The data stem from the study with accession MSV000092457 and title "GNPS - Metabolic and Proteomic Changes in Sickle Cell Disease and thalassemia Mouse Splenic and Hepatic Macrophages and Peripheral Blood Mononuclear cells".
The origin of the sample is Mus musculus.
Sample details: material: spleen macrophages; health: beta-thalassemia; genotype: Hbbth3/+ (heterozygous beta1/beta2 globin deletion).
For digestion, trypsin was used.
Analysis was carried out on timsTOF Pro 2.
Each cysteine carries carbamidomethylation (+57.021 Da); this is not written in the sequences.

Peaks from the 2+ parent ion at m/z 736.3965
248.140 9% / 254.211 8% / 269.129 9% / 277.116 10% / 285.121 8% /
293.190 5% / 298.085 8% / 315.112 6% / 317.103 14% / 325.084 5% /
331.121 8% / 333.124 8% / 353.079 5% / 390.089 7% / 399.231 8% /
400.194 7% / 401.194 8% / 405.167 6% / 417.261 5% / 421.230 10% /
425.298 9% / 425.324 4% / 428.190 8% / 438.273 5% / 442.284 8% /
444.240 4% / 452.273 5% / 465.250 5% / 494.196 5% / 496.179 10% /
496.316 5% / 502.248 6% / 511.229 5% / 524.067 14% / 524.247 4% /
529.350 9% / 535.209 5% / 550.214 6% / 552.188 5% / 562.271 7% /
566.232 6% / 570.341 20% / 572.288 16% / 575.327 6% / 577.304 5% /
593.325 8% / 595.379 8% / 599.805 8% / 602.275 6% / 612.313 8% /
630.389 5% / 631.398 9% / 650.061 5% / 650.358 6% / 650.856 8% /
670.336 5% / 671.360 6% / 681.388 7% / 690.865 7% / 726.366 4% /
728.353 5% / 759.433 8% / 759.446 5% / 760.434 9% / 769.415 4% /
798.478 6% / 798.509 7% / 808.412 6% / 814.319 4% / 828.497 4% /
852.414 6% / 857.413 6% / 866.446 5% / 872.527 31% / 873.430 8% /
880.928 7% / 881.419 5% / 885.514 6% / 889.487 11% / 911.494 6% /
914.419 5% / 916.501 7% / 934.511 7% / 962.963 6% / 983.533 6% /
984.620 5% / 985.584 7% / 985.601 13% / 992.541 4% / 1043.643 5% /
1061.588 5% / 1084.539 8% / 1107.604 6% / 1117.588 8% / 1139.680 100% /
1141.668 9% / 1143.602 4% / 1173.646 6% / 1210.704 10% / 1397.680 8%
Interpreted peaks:
  315.11 b(3)-H2O
  333.12 b(3)
  399.23 y(4)-NH3
  529.35 y(5)
  570.34 y(11)++
  630.39 y(6)
  650.36 y(12)++
  650.86 y(12)++ isotope
  759.43 y(7)
  872.53 y(8)
  985.60 y(9)
  1139.68 y(11)
Sequence: TACPGLLETLGALR
Match confidence: high
Formula: C63H110N18O20S
Precursor mass error: -5.4 ppm
Bonds covered: 7 of 13
Organism: Mus musculus
Precursor neutral mass: 1470.778 Da
Residues the ladder does not order: T1-A2, P4-G5, L10-R14